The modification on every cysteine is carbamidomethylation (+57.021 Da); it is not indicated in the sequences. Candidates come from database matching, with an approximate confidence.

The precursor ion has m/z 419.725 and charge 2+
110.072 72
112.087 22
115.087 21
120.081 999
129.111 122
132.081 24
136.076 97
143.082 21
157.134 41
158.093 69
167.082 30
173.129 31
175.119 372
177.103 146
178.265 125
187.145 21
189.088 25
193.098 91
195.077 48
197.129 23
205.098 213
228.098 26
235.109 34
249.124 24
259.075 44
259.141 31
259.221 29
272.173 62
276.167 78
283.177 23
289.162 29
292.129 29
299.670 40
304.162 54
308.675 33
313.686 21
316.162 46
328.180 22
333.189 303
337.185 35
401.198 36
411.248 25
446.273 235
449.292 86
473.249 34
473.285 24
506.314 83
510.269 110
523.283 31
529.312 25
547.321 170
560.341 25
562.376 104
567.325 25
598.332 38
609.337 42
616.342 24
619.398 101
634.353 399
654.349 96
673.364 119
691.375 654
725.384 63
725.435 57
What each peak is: y1 +R = 175.119 | y2 +T = 276.167 | y3 +G = 333.189 | y4 +L = 446.273 | y5 +T = 547.321 | y6 +S = 634.353 | y7 +G = 691.375 | b2 +FG = 205.098 | b3 +S = 292.129 | y1-17 = 158.093 | y2-17 = 259.141 | y3-17 = 316.162 | y5-18 = 529.312 | y6-18 = 616.342 | y6-18^2+ = 308.675 | y7-18 = 673.364 | y7-18^2+ = 337.185 | a2 = 177.103 | internal ST = 189.088 | immonium R-17 = 112.087 | immonium F = 120.081
Peptide call: FGSTLGTR
Reliability: 99%
PTMs: none
Matched intensity: 65%
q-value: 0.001
Protein: Peptidase protein (RHE_CH01459, Q2KA74)
Order not fixed by the main ion series: none

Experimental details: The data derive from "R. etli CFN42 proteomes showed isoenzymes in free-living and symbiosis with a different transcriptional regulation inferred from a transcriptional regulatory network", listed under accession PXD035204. The sample analysed here came from Rhizobium etli CFN 42. The sample: strain: CFN42; material: free-living cells; setting: free-living culture; time: 6 h growth; medium: minimal medium with ammonium chloride and succinate. The protein sample was treated with trypsin for digestion. Recorded with HCD fragmentation (instrument: LTQ).